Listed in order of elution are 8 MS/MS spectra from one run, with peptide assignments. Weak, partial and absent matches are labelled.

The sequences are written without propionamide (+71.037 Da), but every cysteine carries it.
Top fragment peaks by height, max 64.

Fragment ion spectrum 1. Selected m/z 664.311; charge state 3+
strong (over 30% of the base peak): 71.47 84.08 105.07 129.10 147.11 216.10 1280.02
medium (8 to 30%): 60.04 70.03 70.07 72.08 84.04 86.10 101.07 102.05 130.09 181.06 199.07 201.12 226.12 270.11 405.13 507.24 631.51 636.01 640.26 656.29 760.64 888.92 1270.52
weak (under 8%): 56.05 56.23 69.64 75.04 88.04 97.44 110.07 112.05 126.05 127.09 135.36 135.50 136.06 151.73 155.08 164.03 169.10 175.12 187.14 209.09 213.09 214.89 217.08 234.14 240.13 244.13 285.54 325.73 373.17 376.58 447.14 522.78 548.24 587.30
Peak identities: 147.11 [y(1) +K], 234.14 [y(2) +S], 522.78 [y(10)(2+)], 587.30 [y(11)(2+) +E], 216.10 [b(2) +SQ], 129.10 [y(1)-H2O], 130.09 [y(1)-NH3], 199.07 [b(2)-NH3], 60.04 [a(1)], 70.07 [immonium P], 72.08 [immonium V], 84.04 [immonium E-H2O], 84.08 [immonium K-NH3], 88.04 [immonium D], 101.07 [immonium Q], 102.05 [immonium E]
Top hit: SQSEEQEEPAKTDQAVSK (about even, 60%)

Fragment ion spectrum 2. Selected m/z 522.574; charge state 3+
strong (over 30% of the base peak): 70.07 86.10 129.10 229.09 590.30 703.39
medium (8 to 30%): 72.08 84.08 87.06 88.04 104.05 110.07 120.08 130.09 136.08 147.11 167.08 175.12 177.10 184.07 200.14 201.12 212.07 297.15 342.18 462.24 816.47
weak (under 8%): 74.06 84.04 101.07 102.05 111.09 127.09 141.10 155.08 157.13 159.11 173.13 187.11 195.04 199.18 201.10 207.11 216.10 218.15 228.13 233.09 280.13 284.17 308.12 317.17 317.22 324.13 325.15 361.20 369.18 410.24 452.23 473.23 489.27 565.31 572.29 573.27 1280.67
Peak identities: none
Top hit: unknown
Part of the spectrum fits: NNIIQTWR, 2+, precursor 522.78. Ions: 175.12 [y(1)], 229.09 [b(2)], 342.18 [b(3)], 361.20 [y(2)], 462.24 [y(3)], 590.30 [y(4)], 703.39 [y(5)], 816.47 [y(6)]

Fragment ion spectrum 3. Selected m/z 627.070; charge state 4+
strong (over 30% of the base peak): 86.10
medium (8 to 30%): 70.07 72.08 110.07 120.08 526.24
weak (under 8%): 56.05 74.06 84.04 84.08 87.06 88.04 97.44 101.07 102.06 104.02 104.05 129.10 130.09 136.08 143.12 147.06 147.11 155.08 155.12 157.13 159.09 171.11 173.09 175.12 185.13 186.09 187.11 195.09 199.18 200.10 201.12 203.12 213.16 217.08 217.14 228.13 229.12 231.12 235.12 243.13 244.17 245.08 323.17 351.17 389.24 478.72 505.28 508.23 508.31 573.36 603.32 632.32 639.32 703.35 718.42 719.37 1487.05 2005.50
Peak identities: 147.11 [y(1) +K], 74.06 [y(1)(2+)], 244.17 [y(2) +P], 505.28 [y(4) +FN], 719.37 [y(6) +DV], 195.09 [b(2) +HG], 526.24 [b(5) +MSL], 639.32 [b(6) +L], 129.10 [y(1)-H2O], 130.09 [y(1)-NH3], 508.23 [b(5)-H2O], 143.12 [int(GL-CO)], 155.08 [int(PG)], 157.13 [int(LA-CO)], 171.11 [int(GL)], 185.13 [int(LA)], 201.12 [int(SL)], 229.12 [int(DL)], 235.12 [int(PH)], 70.07 [immonium P], 72.08 [immonium V], 84.08 [immonium K-NH3], 86.10 [immonium L/I], 87.06 [immonium N], 88.04 [immonium D], 104.05 [immonium M], 110.07 [immonium H], 120.08 [immonium F], 136.08 [immonium Y]
Top hit: HGMSLLPGLPHPYSDLADVFNPK (highly likely, 90%)
Mods: none; Explained intensity: 74%; From protein: Retrotransposon-like protein 1 (RTL1, A6NKG5)

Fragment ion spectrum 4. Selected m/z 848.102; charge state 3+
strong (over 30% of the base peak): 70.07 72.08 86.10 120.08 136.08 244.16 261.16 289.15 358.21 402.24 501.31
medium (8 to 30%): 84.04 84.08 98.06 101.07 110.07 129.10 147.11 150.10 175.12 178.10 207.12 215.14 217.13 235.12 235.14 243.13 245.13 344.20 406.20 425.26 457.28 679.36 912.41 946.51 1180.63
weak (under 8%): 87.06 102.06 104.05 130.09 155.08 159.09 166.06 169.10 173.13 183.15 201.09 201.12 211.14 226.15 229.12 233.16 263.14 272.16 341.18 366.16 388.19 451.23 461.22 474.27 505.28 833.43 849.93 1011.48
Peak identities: none
Top hit: not identified

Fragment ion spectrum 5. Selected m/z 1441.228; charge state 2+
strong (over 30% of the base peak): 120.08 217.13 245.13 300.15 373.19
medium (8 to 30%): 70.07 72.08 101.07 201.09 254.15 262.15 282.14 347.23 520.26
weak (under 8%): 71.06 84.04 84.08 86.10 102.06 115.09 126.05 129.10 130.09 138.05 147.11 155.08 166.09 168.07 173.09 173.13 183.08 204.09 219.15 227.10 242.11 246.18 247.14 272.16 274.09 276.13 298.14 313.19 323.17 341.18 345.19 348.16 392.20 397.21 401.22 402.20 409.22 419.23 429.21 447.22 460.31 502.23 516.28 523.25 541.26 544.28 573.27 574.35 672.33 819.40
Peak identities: 147.11 [y(1) +K], 246.18 [y(2) +V], 347.23 [y(3) +T], 460.31 [y(4) +L], 574.35 [y(5) +N], 201.09 [b(2) +EA], 300.15 [b(3) +V], 447.22 [b(4) +F], 544.28 [b(5) +P], 819.40 [b(7) +FQ], 129.10 [y(1)-H2O], 130.09 [y(1)-NH3], 183.08 [b(2)-H2O], 282.14 [b(3)-H2O], 429.21 [b(4)-H2O], 102.06 [a(1)], 173.09 [a(2)], 272.16 [a(3)], 419.23 [a(4)], 516.28 [a(5)], 155.08 [int(PG)], 217.13 [int(FP-CO)], 219.15 [int(VF-CO)], 242.11 [int(PGS)], 245.13 [int(FP)], 247.14 [int(VF)], 276.13 [int(FQ)], 341.18 [int(PGSV)], 373.19 [int(PFQ)], 392.20 [int(FPF)], 520.26 [int(FPFQ)], 541.26 [int(PGSVAE)], 70.07 [immonium P], 72.08 [immonium V], 84.04 [immonium E-H2O], 84.08 [immonium K-NH3], 86.10 [immonium L/I], 101.07 [immonium Q], 120.08 [immonium F]
Top hit: EAVFPFQPGSVAEVCITFDQANLTVK (highly likely, 90%)
Mods: only the fixed ones; Explained intensity: 82%; From protein: Galectin-1 (LGALS1, P09382)

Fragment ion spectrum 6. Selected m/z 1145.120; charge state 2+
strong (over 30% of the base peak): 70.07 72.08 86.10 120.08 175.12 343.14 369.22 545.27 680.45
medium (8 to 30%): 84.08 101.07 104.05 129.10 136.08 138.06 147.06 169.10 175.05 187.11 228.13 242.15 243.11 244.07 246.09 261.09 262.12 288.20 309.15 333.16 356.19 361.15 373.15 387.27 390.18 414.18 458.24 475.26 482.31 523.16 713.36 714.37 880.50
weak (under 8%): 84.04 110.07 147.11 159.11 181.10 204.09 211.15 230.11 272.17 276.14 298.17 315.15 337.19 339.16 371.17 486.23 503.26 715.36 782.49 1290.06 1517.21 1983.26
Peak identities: 175.12 [y(1) +R], 272.17 [y(2) +P], 369.22 [y(3) +P], 482.31 [y(4) +I], 880.50 [y(8)], 262.12 [b(2) +FN], 333.16 [b(3) +A], 390.18 [b(4) +G], 503.26 [b(5) +I], 373.15 [b(4)-NH3], 475.26 [a(5)], 211.15 [int(IP)], 242.15 [int(AGI)], 243.11 [int(NAG)], 261.09 [int(ME)], 298.17 [int(TPV)], 356.19 [int(NAGI)], 70.07 [immonium P], 72.08 [immonium V], 84.04 [immonium E-H2O], 86.10 [immonium L/I], 104.05 [immonium M], 120.08 [immonium F], 136.08 [immonium Y]
Top hit: FNAGIMELGLVYTPVMAIPPR (highly likely, 90%)
Mods: none; Explained intensity: 52%; From protein: Dopamine beta-hydroxylase (DBH, P09172)

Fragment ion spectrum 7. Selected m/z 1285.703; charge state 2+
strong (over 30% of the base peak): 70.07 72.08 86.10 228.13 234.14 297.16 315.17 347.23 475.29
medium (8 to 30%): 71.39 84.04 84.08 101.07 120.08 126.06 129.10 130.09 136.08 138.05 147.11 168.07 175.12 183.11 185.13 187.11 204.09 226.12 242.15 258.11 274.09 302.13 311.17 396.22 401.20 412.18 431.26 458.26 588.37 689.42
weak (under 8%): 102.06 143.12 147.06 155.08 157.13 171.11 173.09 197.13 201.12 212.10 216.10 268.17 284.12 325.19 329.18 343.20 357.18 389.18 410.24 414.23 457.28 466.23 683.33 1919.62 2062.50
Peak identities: 147.11 [y(1) +K], 234.14 [y(2) +S], 347.23 [y(3) +L], 475.29 [y(4) +Q], 588.37 [y(5) +L], 689.42 [y(6) +T], 228.13 [b(3) +GAV], 315.17 [b(4) +S], 414.23 [b(5) +V], 129.10 [y(1)-H2O], 130.09 [y(1)-NH3], 457.28 [y(4)-H2O], 458.26 [y(4)-NH3], 297.16 [b(4)-H2O], 396.22 [b(5)-H2O], 101.07 [a(2)], 143.12 [int(AV-CO)], 157.13 [int(LA-CO)], 171.11 [int(AV)], 183.11 [int(SL-H2O)], 185.13 [int(LA)], 187.11 [int(VS)], 201.12 [int(SL)], 242.15 [int(LQ)], 284.12 [int(SVD-H2O)], 302.13 [int(SVD)], 311.17 [int(QLS-H2O)], 325.19 [int(LQT-H2O)], 329.18 [int(QLS)], 343.20 [int(LQT)], 357.18 [int(DGAL)], 401.20 [int(VSVD)], 72.08 [immonium V], 84.04 [immonium E-H2O], 84.08 [immonium K-NH3], 86.10 [immonium L/I], 102.06 [immonium E]
Top hit: GAVSVDSLAELEDGALLLQTLQLSK (highly likely, 90%)
Mods: none; Explained intensity: 73%; From protein: Rho GTPase-activating protein 36 (ARHGAP36, Q6ZRI8)

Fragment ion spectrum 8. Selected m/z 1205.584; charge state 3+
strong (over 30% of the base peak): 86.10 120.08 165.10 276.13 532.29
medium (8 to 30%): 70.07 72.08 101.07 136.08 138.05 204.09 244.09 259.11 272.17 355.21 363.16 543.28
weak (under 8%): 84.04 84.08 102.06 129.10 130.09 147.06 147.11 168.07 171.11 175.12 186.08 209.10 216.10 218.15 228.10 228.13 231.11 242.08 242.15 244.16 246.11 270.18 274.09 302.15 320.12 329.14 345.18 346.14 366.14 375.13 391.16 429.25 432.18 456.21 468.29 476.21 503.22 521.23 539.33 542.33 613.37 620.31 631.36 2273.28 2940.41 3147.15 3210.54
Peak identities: 147.11 [y(1) +K], 218.15 [y(2) +A], 355.21 [y(3) +H], 468.29 [y(4) +I], 539.33 [y(5) +A], 276.13 [b(2) +FQ], 363.16 [b(3) +S], 521.23 [b(5) +SA], 620.31 [b(6) +V], 129.10 [y(1)-H2O], 130.09 [y(1)-NH3], 259.11 [b(2)-NH3], 346.14 [b(3)-NH3], 432.18 [b(4)-H2O], 503.22 [b(5)-H2O], 171.11 [int(AV)], 209.10 [int(HA)], 216.10 [int(QS)], 228.10 [int(SSA-H2O)], 228.13 [int(NL)], 231.11 [int(VM)], 242.15 [int(LQ)], 246.11 [int(SSA)], 270.18 [int(LVG)], 302.15 [int(AVM)], 329.14 [int(QEA)], 345.18 [int(SSAV)], 375.13 [int(EAC)], 72.08 [immonium V], 84.04 [immonium E-H2O], 84.08 [immonium K-NH3], 86.10 [immonium L/I], 101.07 [immonium Q], 102.06 [immonium E], 120.08 [immonium F], 136.08 [immonium Y]
Top hit: FQSSAVMALQEACEAYLVGLFEDTNLCAIHAK (highly likely, 90%)
Mods: only the fixed ones; Explained intensity: 64%; From protein: Histone H3.1 (H3C1, P68431)

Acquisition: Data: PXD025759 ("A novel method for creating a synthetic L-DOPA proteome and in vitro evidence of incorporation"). This sample is of Homo sapiens origin. Proof-of-concept study creating L-DOPA-containing peptides by enzymatic tyrosinase conversion of a whole-proteome digest, to support detection of L-DOPA misincorporation into proteins. A pooled digest of untreated SH-SY5Y neuroblastoma cells was analysed unconverted and after tyrosinase conversion at three enzyme-to-peptide ratios. Recorded for this sample: strain: SH-SY5Y; material: cell lysate tryptic digest (pooled, untreated cells); treatment: none (unconverted control digest); dose: none. The enzyme used for digestion was trypsin. The mass spectrometer was Q Exactive.